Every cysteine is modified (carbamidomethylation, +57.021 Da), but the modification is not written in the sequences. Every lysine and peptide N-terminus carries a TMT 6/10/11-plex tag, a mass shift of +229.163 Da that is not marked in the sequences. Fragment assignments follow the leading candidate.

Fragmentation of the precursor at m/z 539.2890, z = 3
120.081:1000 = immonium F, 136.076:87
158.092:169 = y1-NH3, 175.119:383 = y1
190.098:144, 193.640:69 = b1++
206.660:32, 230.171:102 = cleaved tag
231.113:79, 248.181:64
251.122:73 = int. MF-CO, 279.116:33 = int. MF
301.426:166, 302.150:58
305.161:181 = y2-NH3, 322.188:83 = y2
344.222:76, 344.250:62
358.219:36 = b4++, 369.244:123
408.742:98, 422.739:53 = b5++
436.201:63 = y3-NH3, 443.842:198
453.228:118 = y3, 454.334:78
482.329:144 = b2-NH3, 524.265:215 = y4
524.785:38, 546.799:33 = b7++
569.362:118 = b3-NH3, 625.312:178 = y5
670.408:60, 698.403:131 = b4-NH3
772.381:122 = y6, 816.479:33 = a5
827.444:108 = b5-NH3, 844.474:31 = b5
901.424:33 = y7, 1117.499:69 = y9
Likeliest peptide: RISEQ[Deamidated]FTAMFR (99%)
Mods: deamidation on Q5; Calculated monoisotopic mass: 1614.8391 Da; Error: +3.8 ppm; Matched intensity: 72%; Cleavages seen: 9 of 10; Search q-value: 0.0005; Observed mass: 1614.845 Da; Order taken from the database: S3-E4

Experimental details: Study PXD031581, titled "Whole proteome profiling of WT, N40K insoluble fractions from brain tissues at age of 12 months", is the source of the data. Derived from Mus musculus. Conditions of this sample: run type: fraction series; material: hippocampus; time: 12 months of age; extract: RIPA-insoluble fraction (8 M urea, 2% SDS); tmt mix: wild type and N40K transgenic; fraction: 28. Digestion enzyme: trypsin. For these measurements the instrument was Q Exactive HF and fragmentation was done by HCD.